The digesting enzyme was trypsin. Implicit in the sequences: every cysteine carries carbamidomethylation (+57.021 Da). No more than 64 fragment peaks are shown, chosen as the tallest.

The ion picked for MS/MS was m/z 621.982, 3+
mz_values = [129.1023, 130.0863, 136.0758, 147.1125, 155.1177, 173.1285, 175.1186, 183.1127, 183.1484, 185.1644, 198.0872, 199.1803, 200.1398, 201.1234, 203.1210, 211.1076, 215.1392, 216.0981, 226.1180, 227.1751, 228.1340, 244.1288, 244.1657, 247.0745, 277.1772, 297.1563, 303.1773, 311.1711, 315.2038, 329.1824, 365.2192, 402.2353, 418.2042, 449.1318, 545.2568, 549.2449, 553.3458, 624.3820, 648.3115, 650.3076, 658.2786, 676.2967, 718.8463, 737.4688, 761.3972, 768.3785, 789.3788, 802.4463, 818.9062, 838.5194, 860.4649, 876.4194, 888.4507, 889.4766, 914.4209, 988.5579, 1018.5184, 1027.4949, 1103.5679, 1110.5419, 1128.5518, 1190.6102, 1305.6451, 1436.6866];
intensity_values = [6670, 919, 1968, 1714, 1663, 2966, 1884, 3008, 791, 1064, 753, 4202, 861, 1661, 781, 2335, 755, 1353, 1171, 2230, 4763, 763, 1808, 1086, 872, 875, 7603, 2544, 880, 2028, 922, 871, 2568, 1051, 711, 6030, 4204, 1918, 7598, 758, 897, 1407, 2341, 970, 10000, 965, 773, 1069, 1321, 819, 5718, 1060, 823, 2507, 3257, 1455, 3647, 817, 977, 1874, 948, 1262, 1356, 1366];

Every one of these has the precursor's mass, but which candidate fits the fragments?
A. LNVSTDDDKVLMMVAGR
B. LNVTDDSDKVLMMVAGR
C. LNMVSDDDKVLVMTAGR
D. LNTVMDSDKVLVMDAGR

Answer: D

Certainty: firm, 99%
Matched peaks: 175.12 y1, 303.18 y3, 418.20 y4, 549.24 y5, 648.31 y6, 761.40 y7, 860.46 y8, 988.56 y9, 1190.61 y11, 1305.65 y12, 1436.69 y13, 718.85 y13^2, 768.38 y14^2, 818.91 y15^2, 228.13 b2, 329.18 b3, 211.11 b2-NH3, 311.17 b3-H2O, 200.14 a2, 173.13 int. TV-CO, 183.11 int. TV-H2O, 198.09 int. NT-H2O, 201.12 int. TV, 216.10 int. NT, 244.13 int. DK, 247.07 int. MD, 449.13 int. MDSD